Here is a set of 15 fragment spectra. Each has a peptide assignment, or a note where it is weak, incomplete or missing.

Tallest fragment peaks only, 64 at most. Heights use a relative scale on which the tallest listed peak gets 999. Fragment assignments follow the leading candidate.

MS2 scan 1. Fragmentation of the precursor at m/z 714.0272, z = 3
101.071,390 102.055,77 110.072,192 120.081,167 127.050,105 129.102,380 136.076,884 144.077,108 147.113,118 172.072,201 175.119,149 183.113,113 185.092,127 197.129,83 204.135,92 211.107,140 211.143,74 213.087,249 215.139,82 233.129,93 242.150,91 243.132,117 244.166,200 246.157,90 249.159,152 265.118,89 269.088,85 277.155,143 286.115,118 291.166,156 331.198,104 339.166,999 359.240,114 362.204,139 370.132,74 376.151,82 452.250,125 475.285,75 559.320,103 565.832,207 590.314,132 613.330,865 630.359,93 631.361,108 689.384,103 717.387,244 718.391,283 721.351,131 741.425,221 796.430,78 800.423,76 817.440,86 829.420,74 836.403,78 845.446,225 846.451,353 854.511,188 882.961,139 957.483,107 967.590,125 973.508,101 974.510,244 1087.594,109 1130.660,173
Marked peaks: y1+ (147.113) | y2+ (204.135) | y3+ (291.166) | y4+ (362.204) | y5+ (475.285) | y6+ (590.314) | y7+ (689.384) | y8+ (817.440) | y14++ (721.351) | y17++ (882.961) | b3+ (376.151) | y1-H2O+ (129.102) | y8-NH3+ (800.423) | a2+ (233.129) | Imm-Q (101.071) | Imm-H (110.072) | Imm-Y (136.076)
Rank 1: YPDPLIHAN[Deamidated]DSVQVDIASGK - 0.80 or none of these - 0.20

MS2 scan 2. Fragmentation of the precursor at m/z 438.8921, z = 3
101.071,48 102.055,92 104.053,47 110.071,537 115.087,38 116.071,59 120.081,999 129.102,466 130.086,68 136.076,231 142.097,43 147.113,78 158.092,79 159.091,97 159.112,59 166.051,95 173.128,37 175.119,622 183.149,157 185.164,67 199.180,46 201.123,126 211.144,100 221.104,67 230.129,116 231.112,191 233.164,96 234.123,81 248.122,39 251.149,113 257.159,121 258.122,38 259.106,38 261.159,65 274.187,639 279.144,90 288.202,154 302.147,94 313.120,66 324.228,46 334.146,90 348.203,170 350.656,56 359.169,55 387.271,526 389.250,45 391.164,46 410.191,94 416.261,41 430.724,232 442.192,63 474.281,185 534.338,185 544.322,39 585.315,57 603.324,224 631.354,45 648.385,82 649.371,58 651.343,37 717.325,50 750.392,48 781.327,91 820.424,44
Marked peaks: y1+ (175.119) | y2+ (274.187) | y3+ (387.271) | y4+ (534.338) | y5+ (648.385) | y7+ (820.424) | b2+ (211.144) | b3+ (348.203) | b4++ (248.122) | b6++ (334.146) | b7+ (781.327) | b7++ (391.164) | y1-NH3+ (158.092) | y2-NH3+ (257.159) | y5-NH3+ (631.354) | b7-CH4SO+ (717.325) | a2+ (183.149) | int FI-CO (233.164) | int IH (251.149) | int FI (261.159) | Imm-M (104.053) | Imm-H (110.071) | Imm-F (120.081)
Rank 1: PIHM[Oxidation]GDNFIVR - 0.99
Elemental formula: C58H91N17O16S; Order not fixed by the main ion series: P1-I2, G5-D6

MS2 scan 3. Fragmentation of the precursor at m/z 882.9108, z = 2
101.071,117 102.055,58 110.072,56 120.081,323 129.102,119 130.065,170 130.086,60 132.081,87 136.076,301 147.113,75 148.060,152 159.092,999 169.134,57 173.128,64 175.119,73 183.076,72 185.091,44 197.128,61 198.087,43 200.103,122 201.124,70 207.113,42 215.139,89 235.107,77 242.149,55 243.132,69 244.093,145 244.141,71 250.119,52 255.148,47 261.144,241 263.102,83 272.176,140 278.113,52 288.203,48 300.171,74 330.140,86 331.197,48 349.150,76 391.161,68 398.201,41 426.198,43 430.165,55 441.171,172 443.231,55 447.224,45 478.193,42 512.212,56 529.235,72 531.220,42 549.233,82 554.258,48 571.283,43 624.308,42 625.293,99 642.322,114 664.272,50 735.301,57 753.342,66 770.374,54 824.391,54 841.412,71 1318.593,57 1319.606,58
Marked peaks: y1+ (148.060) | y2+ (261.144) | y3+ (447.224) | b2+ (200.103) | b6+ (529.235) | b7+ (642.322) | b8+ (770.374) | b9+ (841.412) | b13+ (1318.593) | y2-H2O+ (243.132) | b2-NH3+ (183.076) | b5-NH3+ (441.171) | b6-NH3+ (512.212) | b7-H2O+ (624.308) | b7-NH3+ (625.293) | b9-NH3+ (824.391) | int SF-CO (207.113) | int SF (235.107) | int LQ (242.149) | int DQ (244.093) | int FD (263.102) | int WL-CO (272.176) | int WL (300.171) | int SGNA (330.140) | int FDQ (391.161) | int SFDQ (478.193) | Imm-Q (101.071) | Imm-E (102.055) | Imm-F (120.081) | Imm-W (159.092) | b13+ isotope (1319.606)
Rank 1: AQSGNALQASFDQWLE - 0.99
Elemental formula: C77H113N21O27; Protein: Aluminum tubes, isoform G (alt, Q960Y8); Species: Drosophila melanogaster; Termini: one end was not made by the enzyme; Order not fixed by the main ion series: A1-Q2, S3-A6, S10-Q13

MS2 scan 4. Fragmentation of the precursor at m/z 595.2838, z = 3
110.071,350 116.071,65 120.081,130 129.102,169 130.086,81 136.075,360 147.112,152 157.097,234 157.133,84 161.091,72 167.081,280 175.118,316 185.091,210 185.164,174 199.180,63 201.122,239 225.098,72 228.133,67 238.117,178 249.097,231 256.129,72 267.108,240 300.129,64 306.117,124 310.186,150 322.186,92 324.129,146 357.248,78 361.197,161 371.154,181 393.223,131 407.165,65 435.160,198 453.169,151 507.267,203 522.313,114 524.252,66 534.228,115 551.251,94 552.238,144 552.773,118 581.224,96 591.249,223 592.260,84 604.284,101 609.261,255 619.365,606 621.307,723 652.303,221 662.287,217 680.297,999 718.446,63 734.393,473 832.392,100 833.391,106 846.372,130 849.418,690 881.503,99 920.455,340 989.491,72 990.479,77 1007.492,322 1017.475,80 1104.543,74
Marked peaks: y1+ (175.118) | y2+ (322.186) | y3+ (393.223) | y4+ (507.267) | y5+ (621.307) | y6+ (734.393) | y7+ (849.418) | y8+ (920.455) | y9+ (1007.492) | y10+ (1104.543) | y10++ (552.773) | b2+ (267.108) | b3+ (324.129) | b4+ (453.169) | b5+ (552.238) | b6+ (609.261) | b7+ (680.297) | y5-NH3+ (604.284) | y7-NH3+ (832.392) | b2-H2O+ (249.097) | b3-H2O+ (306.117) | b4-H2O+ (435.160) | b5-H2O+ (534.228) | b6-H2O+ (591.249) | b7-H2O+ (662.287) | b9-H2O+ (846.372) | a7+ (652.303) | int VG-CO (129.102) | int VG (157.097) | int PS-H2O (167.081) | int PS (185.091) | int LN (228.133) | int APS-H2O (238.117) | int APS (256.129) | int NNA (300.129) | int PSAN[Deamidated] (371.154) | Imm-H (110.071) | Imm-F (120.081) | y7-NH3+ isotope (833.391)
Rank 1: EHGEVGAPSAN[Deamidated]LNNAFR - 0.99
Elemental formula: C75H114N24O27; Protein: FACT complex subunit spt16 (dre4, Q8IRG6); Species: Drosophila melanogaster; Order not fixed by the main ion series: E1-H2

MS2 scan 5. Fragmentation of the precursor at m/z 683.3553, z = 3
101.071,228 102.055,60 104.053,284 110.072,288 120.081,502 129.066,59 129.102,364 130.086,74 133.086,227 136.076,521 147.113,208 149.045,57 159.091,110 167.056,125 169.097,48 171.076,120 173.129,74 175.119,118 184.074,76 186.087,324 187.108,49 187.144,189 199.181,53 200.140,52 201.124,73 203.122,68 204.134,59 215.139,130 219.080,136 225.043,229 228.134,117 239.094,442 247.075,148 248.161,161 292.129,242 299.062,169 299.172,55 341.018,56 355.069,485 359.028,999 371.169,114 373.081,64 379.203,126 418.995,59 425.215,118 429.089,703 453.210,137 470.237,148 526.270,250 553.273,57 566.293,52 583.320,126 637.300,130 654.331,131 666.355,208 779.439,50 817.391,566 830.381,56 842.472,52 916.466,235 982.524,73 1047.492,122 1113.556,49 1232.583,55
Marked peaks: y1+ (147.113) | y2+ (248.161) | y3+ (379.203) | y4+ (526.270) | y5+ (654.331) | y6+ (817.391) | y7+ (916.466) | b2+ (129.066) | b3+ (186.087) | b5+ (371.169) | b6+ (470.237) | b7+ (583.320) | b11+ (982.524) | y1-H2O+ (129.102) | y1-NH3+ (130.086) | y5-NH3+ (637.300) | b6-NH3+ (453.210) | b7-NH3+ (566.293) | b8-H2O+ (666.355) | b9-H2O+ (779.439) | a2+ (101.071) | int LT-CO (187.144) | int QV-CO (200.140) | int LT (215.139) | int QV (228.134) | int YQ (292.129) | int IGQ (299.172) | Imm-M (104.053) | Imm-F (120.081) | Imm-Y (136.076)
Rank 1: AGGGQVLTIGQM[Oxidation]VYQFMTK picked at isotope +3 - 0.90
Elemental formula: C90H145N23O27S2; Order not fixed by the main ion series: A1-G2, G4-Q5, T8-Q11

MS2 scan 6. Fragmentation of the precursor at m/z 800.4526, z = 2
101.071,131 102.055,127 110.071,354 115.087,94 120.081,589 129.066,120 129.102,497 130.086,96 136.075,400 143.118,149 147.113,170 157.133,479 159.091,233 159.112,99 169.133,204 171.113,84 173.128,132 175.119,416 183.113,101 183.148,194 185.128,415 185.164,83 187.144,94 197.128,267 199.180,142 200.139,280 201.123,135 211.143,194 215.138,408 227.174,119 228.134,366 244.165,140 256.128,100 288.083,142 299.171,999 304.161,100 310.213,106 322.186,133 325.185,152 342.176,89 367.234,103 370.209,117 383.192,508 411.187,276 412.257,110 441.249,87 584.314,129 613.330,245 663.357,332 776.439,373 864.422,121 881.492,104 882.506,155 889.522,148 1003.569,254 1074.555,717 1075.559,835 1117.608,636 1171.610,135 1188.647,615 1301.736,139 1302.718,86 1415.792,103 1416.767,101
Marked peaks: y1+ (175.119) | y2+ (322.186) | y5+ (663.357) | y6+ (776.439) | y7+ (889.522) | y8+ (1003.569) | y9+ (1117.608) | y10+ (1188.647) | y11+ (1301.736) | b2+ (185.128) | b3+ (299.171) | b4+ (412.257) | y10-NH3+ (1171.610) | a2+ (157.133) | int NNL (342.176) | Imm-F (120.081)
Rank 1: AINLANNLLNNLFR - 0.99
Elemental formula: C71H118N22O20; Termini: one end was not made by the enzyme; Order not fixed by the main ion series: A1-I2, N10-L12

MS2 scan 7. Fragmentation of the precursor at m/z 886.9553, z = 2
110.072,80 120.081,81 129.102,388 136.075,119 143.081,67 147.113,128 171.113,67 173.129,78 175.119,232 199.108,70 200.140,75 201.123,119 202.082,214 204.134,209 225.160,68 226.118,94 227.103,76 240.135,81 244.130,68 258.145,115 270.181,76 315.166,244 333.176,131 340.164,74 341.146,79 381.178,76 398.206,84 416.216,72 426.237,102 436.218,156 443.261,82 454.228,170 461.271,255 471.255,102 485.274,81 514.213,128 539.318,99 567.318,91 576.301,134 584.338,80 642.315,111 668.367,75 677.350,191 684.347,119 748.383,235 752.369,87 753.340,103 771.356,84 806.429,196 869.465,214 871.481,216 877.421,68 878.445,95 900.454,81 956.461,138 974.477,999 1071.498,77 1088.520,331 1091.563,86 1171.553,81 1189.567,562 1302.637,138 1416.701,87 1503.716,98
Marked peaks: y1+ (147.113) | y2+ (204.134) | y3+ (333.176) | y4+ (461.271) | y5+ (576.301) | y6+ (677.350) | y7+ (748.383) | y8+ (877.421) | y9+ (974.477) | y10+ (1088.520) | y11+ (1189.567) | y12+ (1302.637) | y13+ (1416.701) | y14+ (1503.716) | y14++ (752.369) | b3+ (270.181) | b5+ (471.255) | b6+ (584.338) | y3-H2O+ (315.166) | y4-H2O+ (443.261) | y9-H2O+ (956.461) | y10-NH3+ (1071.498) | y11-H2O+ (1171.553) | b5-NH3+ (454.228) | b6-NH3+ (567.318) | b7-NH3+ (668.367) | a2+ (129.102) | p-NH3++ (878.445) | int GI (171.113) | int IS-CO (173.129) | int PE-CO (199.108) | int IS (201.123) | int SN (202.082) | int PE (227.103) | int KE-H2O (240.135) | int DK (244.130) | int KE (258.145) | int NPE (341.146) | int SNLT (416.216) | int LTNP (426.237) | int PEATD (514.213)
Rank 1: VGISNLTNPEATDKEGK - 0.99
Elemental formula: C74H125N21O29; Protein: FACT complex subunit spt16 (dre4, Q8IRG6); Species: Drosophila melanogaster; Termini: one end was not made by the enzyme; Order not fixed by the main ion series: V1-I3

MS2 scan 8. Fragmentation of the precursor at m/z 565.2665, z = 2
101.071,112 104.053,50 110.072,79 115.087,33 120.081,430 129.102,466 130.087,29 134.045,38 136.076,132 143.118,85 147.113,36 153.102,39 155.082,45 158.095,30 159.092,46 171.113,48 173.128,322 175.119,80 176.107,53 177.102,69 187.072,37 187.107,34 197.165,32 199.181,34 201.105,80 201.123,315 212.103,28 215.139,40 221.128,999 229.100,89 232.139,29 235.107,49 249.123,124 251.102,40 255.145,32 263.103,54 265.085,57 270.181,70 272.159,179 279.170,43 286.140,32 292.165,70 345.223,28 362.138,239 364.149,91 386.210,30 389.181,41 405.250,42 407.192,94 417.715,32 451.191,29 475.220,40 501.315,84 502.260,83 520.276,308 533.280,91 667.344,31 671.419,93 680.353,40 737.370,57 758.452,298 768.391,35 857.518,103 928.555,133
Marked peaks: y1+ (134.045) | y2+ (265.085) | y3+ (362.138) | y4+ (475.220) | b2+ (249.123) | b3+ (364.149) | b6+ (768.391) | a2+ (221.128) | int YKI (405.250) | int DYK (407.192) | int DYKI (520.276) | Imm-M (104.053) | Imm-F (120.081) | Imm-Y (136.076)
Rank 1: TFDYKIPMD - 0.70 or none of these - 0.30

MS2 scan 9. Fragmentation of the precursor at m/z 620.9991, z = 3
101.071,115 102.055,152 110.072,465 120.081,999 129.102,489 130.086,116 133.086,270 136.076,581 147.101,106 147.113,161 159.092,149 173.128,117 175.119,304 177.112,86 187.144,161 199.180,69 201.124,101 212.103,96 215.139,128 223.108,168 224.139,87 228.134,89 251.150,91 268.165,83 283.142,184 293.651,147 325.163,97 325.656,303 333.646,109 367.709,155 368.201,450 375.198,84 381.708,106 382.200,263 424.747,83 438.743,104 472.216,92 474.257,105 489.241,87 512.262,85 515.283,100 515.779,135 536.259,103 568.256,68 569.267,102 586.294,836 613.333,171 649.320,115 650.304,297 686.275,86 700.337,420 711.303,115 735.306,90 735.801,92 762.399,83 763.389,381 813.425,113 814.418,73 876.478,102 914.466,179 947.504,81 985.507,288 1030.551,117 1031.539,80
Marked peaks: y1+ (175.119) | y3+ (375.198) | y4+ (489.241) | y5+ (586.294) | y5++ (293.651) | y6+ (700.337) | y7+ (813.425) | y8+ (914.466) | y9+ (985.507) | b2+ (251.150) | b5+ (650.304) | b5++ (325.656) | b6+ (763.389) | b6++ (382.200) | b7+ (876.478) | b7++ (438.743) | b8+ (947.504) | b8++ (474.257) | y4-NH3+ (472.216) | y5-NH3+ (569.267) | b9-H2O+ (1030.551) | b9-NH3+ (1031.539) | b9-H2O++ (515.779) | int TL-CO (187.144) | int NP (212.103) | int TL (215.139) | int LN (228.134) | int PNA (283.142) | Imm-E (102.055) | Imm-H (110.072) | Imm-F (120.081)
Rank 1: LHFHN[Deamidated]IIATLNPNAER - 0.65 or none of these - 0.35

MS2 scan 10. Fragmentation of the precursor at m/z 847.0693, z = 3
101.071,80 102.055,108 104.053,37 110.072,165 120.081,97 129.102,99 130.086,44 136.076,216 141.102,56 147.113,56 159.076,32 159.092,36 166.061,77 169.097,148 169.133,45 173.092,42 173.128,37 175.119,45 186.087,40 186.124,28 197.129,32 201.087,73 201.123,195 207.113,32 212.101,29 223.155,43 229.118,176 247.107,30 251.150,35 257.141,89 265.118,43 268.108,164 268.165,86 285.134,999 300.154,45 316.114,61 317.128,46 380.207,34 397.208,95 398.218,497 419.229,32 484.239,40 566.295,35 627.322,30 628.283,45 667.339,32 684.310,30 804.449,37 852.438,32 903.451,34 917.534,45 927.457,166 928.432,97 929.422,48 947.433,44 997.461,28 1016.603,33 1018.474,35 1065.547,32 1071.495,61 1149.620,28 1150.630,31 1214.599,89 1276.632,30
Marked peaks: y5+ (628.283) | y7+ (903.451) | y8+ (1018.474) | y10+ (1214.599) | y19++ (1071.495) | b2+ (285.134) | b3+ (398.218) | b3-H2O+ (380.207) | a2+ (257.141) | int PA-CO (141.102) | int SA (159.076) | int PA (169.097) | int PV-CO (169.133) | int AE-CO (173.092) | int PV (197.129) | int AE (201.087) | int VE-CO (201.123) | int HI-CO (223.155) | int VE (229.118) | int HI (251.150) | int PAV (268.165) | int AVE (300.154) | int PAVE (397.208) | int PAVES (484.239) | Imm-Q (101.071) | Imm-E (102.055) | Imm-M (104.053) | Imm-H (110.072) | Imm-F (120.081)
Rank 1: FHIPAVESAEEDPVDKFHQNVM - 0.90
Elemental formula: C113H167N29O36S; Protein: FACT complex subunit Ssrp1 (Ssrp, Q05344); Species: Drosophila melanogaster; Termini: one end was not made by the enzyme; Order not fixed by the main ion series: F1-H2, P4-D12, P13-V14, K16-F17, H18-M22

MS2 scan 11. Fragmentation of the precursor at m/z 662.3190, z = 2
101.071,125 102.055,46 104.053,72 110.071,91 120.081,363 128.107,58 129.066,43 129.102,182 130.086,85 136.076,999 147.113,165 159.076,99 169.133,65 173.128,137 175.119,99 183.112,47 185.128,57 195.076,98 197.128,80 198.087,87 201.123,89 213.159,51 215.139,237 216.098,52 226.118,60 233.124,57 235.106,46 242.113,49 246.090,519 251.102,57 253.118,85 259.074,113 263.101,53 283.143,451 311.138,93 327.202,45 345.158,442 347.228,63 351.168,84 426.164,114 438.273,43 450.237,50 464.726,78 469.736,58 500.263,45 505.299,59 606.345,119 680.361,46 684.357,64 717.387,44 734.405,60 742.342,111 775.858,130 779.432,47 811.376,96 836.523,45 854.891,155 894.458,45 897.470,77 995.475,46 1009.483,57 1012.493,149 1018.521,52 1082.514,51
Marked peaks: y1+ (147.113) | y3+ (347.228) | y5+ (505.299) | y6+ (606.345) | y7+ (734.405) | y8+ (897.470) | y9+ (1012.493) | b2+ (311.138) | b3+ (426.164) | y1-H2O+ (129.102) | y1-NH3+ (130.086) | y7-NH3+ (717.387) | y9-NH3+ (995.475) | a2+ (283.143) | Imm-Q (101.071) | Imm-F (120.081) | Imm-Y (136.076)
Rank 1: YFDYQTSATVK picked at isotope +1 - 0.99
Elemental formula: C61H87N13O20; Protein: E3 ubiquitin-protein ligase UBR1 (Ubr1, Q9VX91); Species: Drosophila melanogaster; Order not fixed by the main ion series: Y1-F2, S7-A8, T9-V10

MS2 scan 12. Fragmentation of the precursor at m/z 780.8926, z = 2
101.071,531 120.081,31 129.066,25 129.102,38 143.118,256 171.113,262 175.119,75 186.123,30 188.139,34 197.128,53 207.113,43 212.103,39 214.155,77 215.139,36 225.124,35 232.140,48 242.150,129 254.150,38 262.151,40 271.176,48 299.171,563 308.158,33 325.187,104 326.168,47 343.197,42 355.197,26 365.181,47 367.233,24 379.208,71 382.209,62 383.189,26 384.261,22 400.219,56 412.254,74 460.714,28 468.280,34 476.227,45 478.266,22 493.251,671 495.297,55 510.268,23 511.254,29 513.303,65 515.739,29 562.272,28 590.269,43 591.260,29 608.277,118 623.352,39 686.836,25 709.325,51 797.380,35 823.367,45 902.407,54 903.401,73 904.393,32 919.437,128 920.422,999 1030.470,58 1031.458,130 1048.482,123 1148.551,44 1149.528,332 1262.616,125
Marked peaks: y1+ (175.119) | y2+ (232.140) | y3+ (379.208) | y4+ (493.251) | y5+ (608.277) | y6+ (709.325) | y7+ (823.367) | y8+ (920.422) | y8++ (460.714) | y9+ (1048.482) | y10+ (1149.528) | y11+ (1262.616) | b2+ (171.113) | b3+ (299.171) | b4+ (412.254) | b5+ (513.303) | y4-NH3+ (476.227) | y8-H2O+ (902.407) | y8-NH3+ (903.401) | y9-H2O+ (1030.470) | y9-NH3+ (1031.458) | y9-H2O++ (515.739) | y12-H2O++ (686.836) | b5-H2O+ (495.297) | b6-H2O+ (623.352) | a2+ (143.118) | a3+ (271.176) | a4+ (384.261) | int LT-H2O (197.128) | int PN (212.103) | int LQ-CO (214.155) | int LT (215.139) | int LQ (242.150) | int QLT-H2O (325.187) | int QLT (343.197) | Imm-Q (101.071) | Imm-F (120.081)
Rank 1: GLQLTQPNTN[Deamidated]NFGR - 0.98
Elemental formula: C66H105N21O23; Protein: Small ribosomal subunit protein eS17 (RpS17, P17704); Species: Drosophila melanogaster; Order not fixed by the main ion series: G1-L2

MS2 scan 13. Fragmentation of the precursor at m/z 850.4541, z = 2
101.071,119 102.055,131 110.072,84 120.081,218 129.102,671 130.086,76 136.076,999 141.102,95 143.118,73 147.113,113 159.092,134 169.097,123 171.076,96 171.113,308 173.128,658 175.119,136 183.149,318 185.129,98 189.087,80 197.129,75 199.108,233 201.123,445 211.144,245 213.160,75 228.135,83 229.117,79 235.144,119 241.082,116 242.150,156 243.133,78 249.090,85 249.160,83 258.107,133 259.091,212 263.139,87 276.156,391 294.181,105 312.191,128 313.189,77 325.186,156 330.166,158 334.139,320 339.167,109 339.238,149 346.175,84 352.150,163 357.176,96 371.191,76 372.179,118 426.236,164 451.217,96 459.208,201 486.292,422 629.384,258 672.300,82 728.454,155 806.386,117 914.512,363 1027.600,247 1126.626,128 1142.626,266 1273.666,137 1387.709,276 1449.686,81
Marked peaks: y1+ (175.119) | y5+ (629.384) | y6+ (728.454) | y8+ (914.512) | y9+ (1027.600) | y10+ (1142.626) | y11+ (1273.666) | y12+ (1387.709) | b2+ (199.108) | b3+ (312.191) | b4+ (426.236) | b6+ (672.300) | b3-H2O+ (294.181) | a2+ (171.113) | int PIN (325.186) | Imm-E (102.055)
Rank 1: TPINMDLGEVPIMLR picked at isotope +1 - 0.99
Elemental formula: C74H127N19O22S2; Protein: DNA-directed RNA polymerase I subunit RPA2 (Polr1B, P20028); Species: Drosophila melanogaster; Order not fixed by the main ion series: T1-P2, G8-E9, P11-L14

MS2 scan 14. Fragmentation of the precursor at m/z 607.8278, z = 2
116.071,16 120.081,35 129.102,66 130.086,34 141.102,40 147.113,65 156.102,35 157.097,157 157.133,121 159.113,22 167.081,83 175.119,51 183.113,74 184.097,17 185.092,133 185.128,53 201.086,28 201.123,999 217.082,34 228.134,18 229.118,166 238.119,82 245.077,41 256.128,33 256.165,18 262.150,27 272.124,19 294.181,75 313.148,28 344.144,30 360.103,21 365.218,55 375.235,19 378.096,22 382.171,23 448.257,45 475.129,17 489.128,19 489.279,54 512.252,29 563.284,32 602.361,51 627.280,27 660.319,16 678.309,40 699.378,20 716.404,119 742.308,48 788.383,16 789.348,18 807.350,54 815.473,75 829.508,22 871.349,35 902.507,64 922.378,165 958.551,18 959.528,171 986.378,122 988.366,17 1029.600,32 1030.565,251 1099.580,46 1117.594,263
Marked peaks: y1+ (175.119) | y2+ (262.150) | y3+ (375.235) | y4+ (489.279) | y5+ (602.361) | y6+ (716.404) | y7+ (815.473) | y8+ (902.507) | y9+ (959.528) | y10+ (1030.565) | y11+ (1117.594) | b2+ (185.092) | b3+ (256.128) | b4+ (313.148) | y6-NH3+ (699.378) | y11-H2O+ (1099.580) | b2-H2O+ (167.081) | b3-H2O+ (238.119) | b5-H2O+ (382.171) | a2+ (157.097) | a3+ (228.134)
Rank 1: PSAGSVNLNISR - 0.99
Elemental formula: C50H87N17O18; Protein: Chromosomal protein D1 (D1, P22058); Species: Drosophila melanogaster; Order not fixed by the main ion series: none

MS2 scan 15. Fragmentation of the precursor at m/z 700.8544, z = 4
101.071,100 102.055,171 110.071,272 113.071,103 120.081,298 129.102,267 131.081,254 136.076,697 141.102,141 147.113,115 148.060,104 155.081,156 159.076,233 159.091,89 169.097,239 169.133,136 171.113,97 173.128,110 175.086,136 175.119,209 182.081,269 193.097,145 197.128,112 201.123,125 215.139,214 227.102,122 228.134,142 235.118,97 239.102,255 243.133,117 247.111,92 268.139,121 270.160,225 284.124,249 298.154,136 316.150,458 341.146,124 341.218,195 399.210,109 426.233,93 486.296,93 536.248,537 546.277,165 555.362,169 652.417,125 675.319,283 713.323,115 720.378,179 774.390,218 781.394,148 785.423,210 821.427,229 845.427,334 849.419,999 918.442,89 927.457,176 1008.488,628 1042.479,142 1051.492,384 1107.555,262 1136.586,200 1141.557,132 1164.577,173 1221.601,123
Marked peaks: y1+ (175.119) | y3+ (399.210) | y4+ (546.277) | y5+ (675.319) | y6+ (774.390) | y7+ (845.427) | y8+ (1008.488) | y9+ (1107.555) | b2+ (159.076) | b10+ (927.457) | b11+ (1042.479) | b12+ (1141.557) | y15-H2O++ (821.427) | a2+ (131.081) | int GPE (284.124) | int GPEG (341.146) | Imm-E (102.055) | Imm-H (110.071) | Imm-F (120.081) | Imm-Y (136.076)
Rank 1: ASGTTVSHVSDVVGPEGLVYAVEFSHR - 0.90
Elemental formula: C123H190N34O41; Protein: rRNA 2'-O-methyltransferase fibrillarin (Fib, Q9W1V3); Species: Drosophila melanogaster; Termini: one end was not made by the enzyme; Order not fixed by the main ion series: A1-S2, G3-S10, V13-L18, S25-H26

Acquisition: Taxonomy: Drosophila melanogaster. Cleavage enzyme: trypsin. Mass spectrometer Q Exactive, fragmentation HCD.